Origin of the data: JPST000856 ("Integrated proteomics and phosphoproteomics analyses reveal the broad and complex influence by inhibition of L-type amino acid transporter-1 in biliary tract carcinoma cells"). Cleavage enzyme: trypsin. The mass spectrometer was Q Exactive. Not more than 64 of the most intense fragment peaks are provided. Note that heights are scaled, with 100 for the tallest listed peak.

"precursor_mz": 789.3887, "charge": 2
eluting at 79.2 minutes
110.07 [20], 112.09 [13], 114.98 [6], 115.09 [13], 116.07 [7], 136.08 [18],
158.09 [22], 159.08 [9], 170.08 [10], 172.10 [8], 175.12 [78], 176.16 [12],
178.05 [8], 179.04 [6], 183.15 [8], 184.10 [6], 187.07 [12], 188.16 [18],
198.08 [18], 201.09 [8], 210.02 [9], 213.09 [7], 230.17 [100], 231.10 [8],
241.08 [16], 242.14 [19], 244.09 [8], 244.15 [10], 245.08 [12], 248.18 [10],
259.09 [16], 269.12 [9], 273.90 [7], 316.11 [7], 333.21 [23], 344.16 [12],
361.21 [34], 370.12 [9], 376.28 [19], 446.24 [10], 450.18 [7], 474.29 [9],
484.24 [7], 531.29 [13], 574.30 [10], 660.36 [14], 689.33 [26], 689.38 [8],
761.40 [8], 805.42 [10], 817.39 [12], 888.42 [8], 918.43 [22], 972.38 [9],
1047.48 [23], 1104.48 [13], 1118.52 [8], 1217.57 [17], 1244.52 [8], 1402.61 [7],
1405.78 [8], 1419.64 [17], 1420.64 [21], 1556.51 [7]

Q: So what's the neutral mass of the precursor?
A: Subtract 1.00728 from the m/z and multiply the result by 2: 1576.763 Da.

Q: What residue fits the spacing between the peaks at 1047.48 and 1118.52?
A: The peaks are 71.04 apart, matching alanine (A) with residue mass 71.04.

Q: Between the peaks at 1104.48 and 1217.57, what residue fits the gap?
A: The residue mass of leucine or isoleucine (L/I) is 113.08, which matches the gap of 113.09.

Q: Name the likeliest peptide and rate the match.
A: (tmt)-MLGEEEEAVGER - high

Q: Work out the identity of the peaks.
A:
ion	m/z
imm. R-NH3	112.09
y1-NH3	158.09
y1	175.12
tag ion	230.17
GEE internal	316.11
a1	333.21
y3-NH3	344.16
b1	361.21
b2	474.29
y5	531.29
b4	660.36
b6	918.43
b7	1047.48
y10	1104.48
b8	1118.52
y11	1217.57

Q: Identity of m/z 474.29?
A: The peak at m/z 474.29 is assigned to b2, which represents the first 2 residues (ML), charge 1+.

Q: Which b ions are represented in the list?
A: b1, b2, b4, b6, b7 and b8.

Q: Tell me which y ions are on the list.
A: y1, y5, y10 and y11.

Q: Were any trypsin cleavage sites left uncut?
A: No missed cleavages.